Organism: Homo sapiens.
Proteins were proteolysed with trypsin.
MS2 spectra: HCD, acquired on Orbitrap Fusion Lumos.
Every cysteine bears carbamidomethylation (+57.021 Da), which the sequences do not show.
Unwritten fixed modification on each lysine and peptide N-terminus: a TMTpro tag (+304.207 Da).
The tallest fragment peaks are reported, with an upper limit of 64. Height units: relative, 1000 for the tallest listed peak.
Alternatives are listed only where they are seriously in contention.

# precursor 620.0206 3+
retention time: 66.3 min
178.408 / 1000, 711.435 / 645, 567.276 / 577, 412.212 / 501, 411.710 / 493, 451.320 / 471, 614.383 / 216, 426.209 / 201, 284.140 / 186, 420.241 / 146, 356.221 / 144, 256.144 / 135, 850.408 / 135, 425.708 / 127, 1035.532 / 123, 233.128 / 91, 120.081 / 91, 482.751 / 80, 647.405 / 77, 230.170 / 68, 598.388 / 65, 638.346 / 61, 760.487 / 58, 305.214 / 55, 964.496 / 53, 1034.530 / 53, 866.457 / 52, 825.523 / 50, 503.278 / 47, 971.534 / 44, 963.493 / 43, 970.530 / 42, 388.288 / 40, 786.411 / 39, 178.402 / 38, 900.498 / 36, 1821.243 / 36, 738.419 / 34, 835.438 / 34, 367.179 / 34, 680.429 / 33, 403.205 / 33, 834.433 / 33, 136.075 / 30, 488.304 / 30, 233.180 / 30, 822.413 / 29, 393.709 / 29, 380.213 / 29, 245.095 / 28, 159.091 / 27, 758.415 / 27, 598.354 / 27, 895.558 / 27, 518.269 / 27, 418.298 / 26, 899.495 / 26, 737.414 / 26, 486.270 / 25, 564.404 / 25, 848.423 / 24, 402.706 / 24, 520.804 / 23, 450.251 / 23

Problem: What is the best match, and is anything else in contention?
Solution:
1. DM[Oxidation]PWLALPYK | confident

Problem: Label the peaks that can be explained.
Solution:
136.075 → Y immonium
159.091 → W immonium
305.214 → whole tag
356.221 → y3^2
420.241 → b1
451.320 → y1
503.278 → b2-CH4SO
567.276 → b2
614.383 → y2
711.435 → y3
786.411 → b4-CH4SO
822.413 → a4
850.408 → b4
895.558 → y5
899.495 → b5-CH4SO
963.493 → b5
964.496 → b5+i
970.530 → b6-CH4SO
971.534 → b6-CH4SO+i
1034.530 → b6

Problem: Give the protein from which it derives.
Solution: Nucleoredoxin (NXN, Q6DKJ4), residues 106 to 115.